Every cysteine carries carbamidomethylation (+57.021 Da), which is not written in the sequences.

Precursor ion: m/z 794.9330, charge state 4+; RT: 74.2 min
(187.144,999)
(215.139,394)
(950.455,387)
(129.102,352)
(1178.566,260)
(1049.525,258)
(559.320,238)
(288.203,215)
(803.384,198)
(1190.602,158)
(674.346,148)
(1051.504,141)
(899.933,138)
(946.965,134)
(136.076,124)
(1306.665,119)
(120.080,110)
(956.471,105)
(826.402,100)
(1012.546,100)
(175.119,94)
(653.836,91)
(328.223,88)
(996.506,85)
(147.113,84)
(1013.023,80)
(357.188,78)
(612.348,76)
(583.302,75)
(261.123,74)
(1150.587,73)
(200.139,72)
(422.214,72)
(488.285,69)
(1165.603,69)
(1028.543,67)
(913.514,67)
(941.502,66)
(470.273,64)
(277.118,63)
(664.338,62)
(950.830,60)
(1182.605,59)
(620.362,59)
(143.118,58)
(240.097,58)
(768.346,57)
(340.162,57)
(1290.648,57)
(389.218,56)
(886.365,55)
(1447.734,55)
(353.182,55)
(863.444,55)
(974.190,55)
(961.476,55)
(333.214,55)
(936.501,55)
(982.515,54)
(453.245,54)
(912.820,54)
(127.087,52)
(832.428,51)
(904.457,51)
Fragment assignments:
120.080,immonium F
136.076,immonium Y
175.119,y1
288.203,y2
389.218,internal-PYK
470.273,y4-18
488.285,y4
559.320,y5
653.836,y11^2+
674.346,y6
803.384,y7
946.965,y16^2+
950.455,y8
996.506,y17^2+
1049.525,y9
1178.566,y10
1190.602,y20^2+
1306.665,y11
Candidate: [Carbamyl]-TLLAKNLPYKVTQDELKEVFEDAAEIR
Estimated confidence: 55%
Could also be: TLLAK[Carbamyl]NLPYKVTQDELKEVFEDAAEIR (prob. 35%)
Protein match: Nucleolin (NCL, P19338); Location: 394-420

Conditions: Organism: Homo sapiens. Proteins were digested with trypsin. Fragmentation: HCD.